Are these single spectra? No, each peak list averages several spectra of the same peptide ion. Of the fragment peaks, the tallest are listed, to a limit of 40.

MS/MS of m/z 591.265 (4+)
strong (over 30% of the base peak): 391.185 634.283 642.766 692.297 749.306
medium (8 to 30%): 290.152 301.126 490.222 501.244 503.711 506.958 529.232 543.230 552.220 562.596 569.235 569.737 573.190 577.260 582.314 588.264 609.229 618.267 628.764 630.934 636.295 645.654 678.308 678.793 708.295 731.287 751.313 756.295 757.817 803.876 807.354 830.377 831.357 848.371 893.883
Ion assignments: y3 +TDR at 391.185 | y4 +W at 577.260 | y5 +G at 634.283 | y6 +D at 749.306 | y7 +V at 848.371 | y11^2+ at 678.793 | b2 +YH at 301.126 | b4 +EV at 529.232 | b9^2+ at 503.711 | b10^2+ +M at 569.235 | b11^2+ +F at 642.766 | b12^2+ +V at 692.297 | b13^2+ +M at 757.817 | b14^2+ +V at 807.354 | y6-18 at 731.287 | y7-18 at 830.377 | y7-17 at 831.357 | a4 at 501.244 | PEGGHM internal at 609.229 | b10^2+ isotope at 569.737
Likeliest peptide: YHEVPEGGHMFVMVDGWTDR (prob. 99%)
Chemical formula: C105H148N28O31S2
Calculated monoisotopic mass: 2361.0307 Da
Order taken from the database: Y1-H2, E3-V4, P5-H9, T18-R20

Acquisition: This one is from Zea mays. Fragmentation mode: CID.